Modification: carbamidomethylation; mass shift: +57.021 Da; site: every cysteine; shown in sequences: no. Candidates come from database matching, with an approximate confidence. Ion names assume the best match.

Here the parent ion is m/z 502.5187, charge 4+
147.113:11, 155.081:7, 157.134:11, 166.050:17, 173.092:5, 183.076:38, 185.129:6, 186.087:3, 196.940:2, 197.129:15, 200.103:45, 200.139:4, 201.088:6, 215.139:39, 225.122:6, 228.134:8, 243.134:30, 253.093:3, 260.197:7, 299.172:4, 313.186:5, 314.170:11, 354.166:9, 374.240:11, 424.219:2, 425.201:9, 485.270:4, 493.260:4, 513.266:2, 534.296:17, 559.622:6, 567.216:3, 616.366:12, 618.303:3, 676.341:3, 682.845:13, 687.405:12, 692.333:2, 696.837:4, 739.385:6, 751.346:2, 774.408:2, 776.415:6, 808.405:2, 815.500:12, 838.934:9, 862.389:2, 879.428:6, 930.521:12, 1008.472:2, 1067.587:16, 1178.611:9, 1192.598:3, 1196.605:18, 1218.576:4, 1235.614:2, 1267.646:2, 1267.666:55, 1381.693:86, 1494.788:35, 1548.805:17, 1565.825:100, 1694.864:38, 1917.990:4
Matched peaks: 147.113: y1+, 157.134: internal AL-CO, 173.092: internal EA-CO, 183.076: b2-NH3+, 185.129: internal AL, 186.087: internal NA, 200.103: b2+, 200.139: internal KA, 201.088: internal EA, 215.139: internal LE-CO, 225.122: internal LE-H2O, 228.134: internal LN, 243.134: internal LE, 253.093: internal HD, 260.197: y2+, 299.172: internal ALN, 313.186: b3+, 314.170: internal LEA, 374.240: y3+, 424.219: b4-H2O+, 425.201: b4-NH3+, 485.270: y4-H2O+, 513.266: b5+, 534.296: y9++, 616.366: y5+, 682.845: y12-NH3++, 687.405: y6+, 739.385: y13-NH3++, 774.408: y14-H2O++, 808.405: b15-H2O++, 815.500: y7+, 838.934: y15-H2O++, 930.521: y8+, 1067.587: y9+, 1178.611: y10-H2O+, 1267.666: y11+, 1381.693: y12+, 1494.788: y13+, 1548.805: y14-NH3+, 1565.825: y14+, 1694.864: y15+, 1917.990: y17-H2O+
Assignment: AQLEALNAEHDKAIENLK (prob. 0.99)
Elemental formula: C86H143N25O30 | Calculated monoisotopic mass: 2006.0433 Da | Precursor mass error: +1.2 ppm | Matched intensity: 85% | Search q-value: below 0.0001 | Observed mass: 2006.046 Da | Order taken from the database: A1-Q2, A8-E9, I14-E15

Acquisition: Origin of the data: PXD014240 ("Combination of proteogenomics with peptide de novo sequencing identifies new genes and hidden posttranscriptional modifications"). Source species: Sordaria macrospora. The proteins were cleaved with trypsin.